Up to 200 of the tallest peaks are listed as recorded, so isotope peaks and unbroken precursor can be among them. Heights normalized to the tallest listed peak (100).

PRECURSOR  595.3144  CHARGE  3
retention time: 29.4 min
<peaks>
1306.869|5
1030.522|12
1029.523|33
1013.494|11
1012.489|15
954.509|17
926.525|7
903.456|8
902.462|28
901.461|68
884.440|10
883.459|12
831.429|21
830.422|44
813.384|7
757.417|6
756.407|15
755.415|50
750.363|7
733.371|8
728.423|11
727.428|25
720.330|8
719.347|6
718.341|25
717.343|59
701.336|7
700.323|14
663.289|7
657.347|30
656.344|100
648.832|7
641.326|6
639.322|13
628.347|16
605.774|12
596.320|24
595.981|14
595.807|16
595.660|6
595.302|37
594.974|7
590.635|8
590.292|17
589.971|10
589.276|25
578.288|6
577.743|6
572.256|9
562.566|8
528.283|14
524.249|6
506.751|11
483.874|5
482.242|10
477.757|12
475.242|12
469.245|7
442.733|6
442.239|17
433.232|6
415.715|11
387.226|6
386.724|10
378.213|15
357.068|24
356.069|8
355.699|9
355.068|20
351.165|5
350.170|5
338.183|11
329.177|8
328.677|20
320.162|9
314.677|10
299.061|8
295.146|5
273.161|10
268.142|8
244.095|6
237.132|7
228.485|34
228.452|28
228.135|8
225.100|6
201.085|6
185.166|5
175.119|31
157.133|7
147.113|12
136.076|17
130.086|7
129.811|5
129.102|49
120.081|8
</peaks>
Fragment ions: 136.076: imm. Y, 175.119: y1, 228.135: internal-QV, 268.142: b2-NH3, 295.146: y4^2, 320.162: b6-NH3^2, 328.677: b6^2, 329.177: b6^2 iso1, 338.183: y2, 378.213: b7^2, 415.715: y6^2, 433.232: b8-H2O^2, 442.239: b8^2, 469.245: b9-NH3^2, 475.242: y3, 477.757: b9^2, 506.751: y8-NH3^2, 528.283: b5, 572.256: y4-NH3, 589.276: y4, 628.347: a6, 639.322: b6-NH3, 648.832: y11-NH3^2, 656.344: b6, 657.347: b6 iso1, 700.323: y5-NH3, 717.343: y5, 718.341: y5 iso1, 719.347: y5 iso2, 755.415: b7, 813.384: y6-NH3, 830.422: y6, 831.429: y6 iso1, 883.459: b8, 884.440: y7-NH3, 901.461: y7, 902.462: y7 iso1, 954.509: b9, 1012.489: y8-NH3, 1013.494: y8-NH3 iso1, 1029.523: y8, 1030.522: y8 iso1
Rank 1: QRVSGQVQALQNHYR
Chance of being right: 99%
Formula: C75H122N28O23; Calculated monoisotopic mass: 1782.9238 Da; Bonds covered: 10 of 14; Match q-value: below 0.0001; From protein: DNA-directed RNA polymerase, mitochondrial (POLRMT, O00411); Position in protein: 517-531; Taxon: Homo sapiens; Observed mass: 1782.921 Da

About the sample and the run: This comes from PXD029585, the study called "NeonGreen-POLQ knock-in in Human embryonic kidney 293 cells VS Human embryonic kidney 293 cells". Source organism: Homo sapiens. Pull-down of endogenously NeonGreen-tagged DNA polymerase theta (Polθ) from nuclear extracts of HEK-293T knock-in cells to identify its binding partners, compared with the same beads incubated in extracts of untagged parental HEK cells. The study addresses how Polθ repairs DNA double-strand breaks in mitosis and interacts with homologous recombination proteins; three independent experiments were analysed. Recorded for this sample: strain: HEK-293T; material: nuclear extract; extract: mNeonGreen-Trap immunoprecipitation. The digesting enzyme was trypsin. MS instrument: Orbitrap Exploris 480 | fragmentation: HCD.